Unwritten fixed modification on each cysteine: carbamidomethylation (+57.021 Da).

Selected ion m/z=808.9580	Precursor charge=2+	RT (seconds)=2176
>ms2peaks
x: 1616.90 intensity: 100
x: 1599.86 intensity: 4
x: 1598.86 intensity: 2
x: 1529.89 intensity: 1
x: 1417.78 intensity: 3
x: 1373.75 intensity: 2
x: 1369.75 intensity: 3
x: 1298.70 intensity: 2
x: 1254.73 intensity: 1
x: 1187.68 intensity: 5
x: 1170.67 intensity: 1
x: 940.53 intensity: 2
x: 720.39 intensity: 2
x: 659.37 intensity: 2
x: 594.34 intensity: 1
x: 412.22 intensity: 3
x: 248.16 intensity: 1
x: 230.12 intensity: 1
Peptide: SLTQPTIRPIFDTK
Posterior probability: 90%
PTMs: none; Calculated monoisotopic mass: 1615.8934 Da; Mass error: +5.0 ppm; Bonds covered: 4 of 13; Source protein: Quinol:cytochrome c oxidoreductase iron-sulfur protein (SAMN05444388_101280, A0A1M5G6W1); Protein's organism: Flavobacterium johnsoniae; Peptide ends: one end was not made by the enzyme
Peak labels: 248.16 is y2, 412.22 is b4-18, 594.34 is y10(2+), 720.39 is y6, 1170.67 is y10-17, 1187.68 is y10, 1254.73 is b11, 1298.70 is y11-17, 1369.75 is b12, 1616.90 is prec

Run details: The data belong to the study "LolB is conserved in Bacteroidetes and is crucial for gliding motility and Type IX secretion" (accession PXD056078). Sample origin: Flavobacterium johnsoniae. Cleavage enzyme: trypsin. Analysis was carried out on timsTOF Pro.